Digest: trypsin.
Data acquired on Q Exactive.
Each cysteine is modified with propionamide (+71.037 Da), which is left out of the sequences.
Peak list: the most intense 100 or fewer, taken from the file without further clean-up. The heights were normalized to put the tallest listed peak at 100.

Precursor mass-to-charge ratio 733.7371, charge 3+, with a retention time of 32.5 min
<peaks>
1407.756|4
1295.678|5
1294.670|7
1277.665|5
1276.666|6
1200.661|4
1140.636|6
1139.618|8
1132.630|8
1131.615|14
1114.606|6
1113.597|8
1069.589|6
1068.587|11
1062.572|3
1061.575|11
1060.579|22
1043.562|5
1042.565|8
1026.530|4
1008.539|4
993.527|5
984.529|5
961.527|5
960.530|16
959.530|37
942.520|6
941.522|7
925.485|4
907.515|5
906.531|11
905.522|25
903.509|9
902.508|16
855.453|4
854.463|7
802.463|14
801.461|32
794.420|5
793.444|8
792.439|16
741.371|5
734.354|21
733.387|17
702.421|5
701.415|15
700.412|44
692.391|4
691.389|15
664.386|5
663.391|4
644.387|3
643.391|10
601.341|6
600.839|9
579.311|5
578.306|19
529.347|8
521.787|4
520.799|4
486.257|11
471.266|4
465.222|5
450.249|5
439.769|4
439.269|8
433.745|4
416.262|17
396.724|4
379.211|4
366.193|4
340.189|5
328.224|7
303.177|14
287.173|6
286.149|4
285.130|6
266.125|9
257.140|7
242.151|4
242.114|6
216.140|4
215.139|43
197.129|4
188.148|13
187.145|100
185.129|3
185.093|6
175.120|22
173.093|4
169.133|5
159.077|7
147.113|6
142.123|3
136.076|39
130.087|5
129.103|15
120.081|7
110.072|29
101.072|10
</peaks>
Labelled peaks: 175.120 y1 +R | 303.177 y2 +Q | 416.262 y3 +I | 529.347 y4 +L | 643.391 y5 +N | 700.412 y6 +G | 801.461 y7 +T | 902.508 y8 +T | 959.530 y9 +G | 1060.579 y10 +T | 1131.615 y11 +A | 1294.670 y12 +Y | 1407.756 y13 +L | 215.139 b2 +TI | 328.224 b3 +L | 664.386 b6 +AQH | 792.439 b7 +Q | 396.724 b7^2 | 905.522 b8 +L | 1068.587 b9 +Y | 1139.618 b10 +A | 286.149 y2-17 | 941.522 y9-18 | 471.266 y9-18^2 | 1042.565 y10-18 | 521.787 y10-18^2 | 1113.597 y11-18 | 1276.666 y12-18 | 984.529 y18-17^2 | 197.129 b2-18 | 187.145 a2 | 159.077 int(TG) | 173.093 int(AT) | 185.129 int(LA) | 242.151 int(QL) | 266.125 int(QH) | 379.211 int(HQL) | 450.249 int(LAQH) | 465.222 int(AQHQ) | 101.072 imm Q | 110.072 imm H | 136.076 imm Y | 188.148 a2+i | 216.140 b2+i | 701.415 y6+i | 702.421 y6+2i | 793.444 b7+i | 802.463 y7+i | 903.509 y8+i | 906.531 b8+i | 942.520 y9-18+i | 960.530 y9+i | 961.527 y9+2i | 1043.562 y10-18+i | 1061.575 y10+i | 1062.572 y10+2i | 1069.589 b9+i | 1114.606 y11-18+i | 1277.665 y12-18+i | 1295.678 y12+i
Likeliest peptide: TILAQHQLYATGTTGNLIQR, weak; else TLLAQHQLYATGTTGNLIQR, weak
Observed mass: 2198.189 Da